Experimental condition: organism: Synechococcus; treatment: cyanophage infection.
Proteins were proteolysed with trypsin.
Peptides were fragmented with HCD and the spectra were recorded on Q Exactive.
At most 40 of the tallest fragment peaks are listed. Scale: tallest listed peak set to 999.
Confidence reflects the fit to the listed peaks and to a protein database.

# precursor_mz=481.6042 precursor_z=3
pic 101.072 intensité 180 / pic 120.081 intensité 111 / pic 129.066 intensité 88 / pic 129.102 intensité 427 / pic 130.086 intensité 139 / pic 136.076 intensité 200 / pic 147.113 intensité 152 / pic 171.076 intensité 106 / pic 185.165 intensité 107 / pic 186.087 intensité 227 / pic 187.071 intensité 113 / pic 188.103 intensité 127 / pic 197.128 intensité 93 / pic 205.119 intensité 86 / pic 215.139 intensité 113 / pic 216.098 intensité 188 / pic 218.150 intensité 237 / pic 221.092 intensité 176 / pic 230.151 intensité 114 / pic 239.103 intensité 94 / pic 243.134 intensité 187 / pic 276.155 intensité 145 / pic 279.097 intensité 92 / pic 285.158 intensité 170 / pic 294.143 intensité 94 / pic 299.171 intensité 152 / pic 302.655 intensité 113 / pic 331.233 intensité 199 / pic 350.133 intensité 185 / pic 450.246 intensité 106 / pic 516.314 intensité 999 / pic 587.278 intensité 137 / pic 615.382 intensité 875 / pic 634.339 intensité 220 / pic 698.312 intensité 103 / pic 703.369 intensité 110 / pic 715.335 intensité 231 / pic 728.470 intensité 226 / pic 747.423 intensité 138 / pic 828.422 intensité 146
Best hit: TKNQDQLVGQIAK, probability 0.99
Calculated monoisotopic mass: 1441.7889 Da | Bond coverage: 8 of 12 | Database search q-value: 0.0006 | Measured neutral mass: 1441.791 Da | Peptide ends: one end was not made by the enzyme | Order taken from the database: T1-K2, N3-D5, G9-Q10
Peak identities: 101.072 (Q immonium), 129.102 (y1-18), 130.086 (y1-17), 147.113 (y1), 186.087 (int. GQ), 218.150 (y2), 230.151 (b2), 285.158 (int. VGQ), 294.143 (b5^2+), 299.171 (int. GQI), 331.233 (y3), 516.314 (y5), 587.278 (b5), 615.382 (y6), 698.312 (b6-17), 715.335 (b6), 728.470 (y7), 828.422 (b7)